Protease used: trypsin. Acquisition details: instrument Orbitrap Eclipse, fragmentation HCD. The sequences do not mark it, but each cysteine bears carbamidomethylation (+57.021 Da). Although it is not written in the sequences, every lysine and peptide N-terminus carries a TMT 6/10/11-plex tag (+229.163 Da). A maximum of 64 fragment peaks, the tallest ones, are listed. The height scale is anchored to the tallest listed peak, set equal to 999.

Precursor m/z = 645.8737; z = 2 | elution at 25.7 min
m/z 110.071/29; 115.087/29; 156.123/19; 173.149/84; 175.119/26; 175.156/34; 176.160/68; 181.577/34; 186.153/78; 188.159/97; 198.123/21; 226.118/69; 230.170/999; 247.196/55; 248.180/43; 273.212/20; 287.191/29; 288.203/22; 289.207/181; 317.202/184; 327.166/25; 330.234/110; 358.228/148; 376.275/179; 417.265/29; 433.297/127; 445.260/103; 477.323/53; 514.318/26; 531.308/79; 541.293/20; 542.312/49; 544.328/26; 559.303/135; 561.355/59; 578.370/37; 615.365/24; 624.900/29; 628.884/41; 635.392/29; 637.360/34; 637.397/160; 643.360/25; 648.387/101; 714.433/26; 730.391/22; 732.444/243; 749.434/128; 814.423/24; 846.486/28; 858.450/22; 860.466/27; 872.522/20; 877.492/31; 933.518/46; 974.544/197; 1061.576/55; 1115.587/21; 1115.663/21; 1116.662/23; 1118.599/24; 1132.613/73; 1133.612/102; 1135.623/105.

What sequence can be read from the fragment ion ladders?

Precursor: m/z 645.8737; charge: 2+; neutral mass: 1289.733 Da.

The y series goes from the C-terminus, and its starting value is water plus a proton (19.018):
y1 376.275: +357.257 = K(+229.16)
y2 477.323: +101.048 = T
y3 578.370: +101.047 = T
y4 635.392: +57.022 = G
y5 732.444: +97.052 = P
y6 846.486: +114.042 = N
y7 933.518: +87.032 = S
From the end of the y ladder to the whole peptide (MH+): 357.22 = Q with the terminal +229.16

The b-ion series, read from the N-terminus, with a start of 1.007 (one proton):
b1 358.228: +357.221 = Q with the terminal +229.16
b2 445.260: +87.032 = S
b3 559.303: +114.043 = N
b? 814.423: +255.120 = an unresolved gap
From the last b ion to the whole peptide (MH+, less water): 458.31 = a gap that may be K(+229.16) + T (this step gives no order)

The spectrum is assigned to QSNPGTTK, calculated mass 1289.735 Da.

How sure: 98%
Fragment assignments:
230.170 cleaved tag
330.234 a1
358.228 b1
376.275 y1
417.265 a2
445.260 b2
477.323 y2
531.308 a3
541.293 b3-H2O
559.303 b3
578.370 y3
635.392 y4
637.360 precursor-NH3++
714.433 y5-H2O
732.444 y5
814.423 b6
846.486 y6
933.518 y7
Looks chimeric with: SPQTSQGK (2+, m/z 645.87): y2 433.297, b3 542.312, y3 561.355, b4 643.360, y4 648.387, b5 730.391, y5 749.434, b6 858.450, y6 877.492, y7 974.544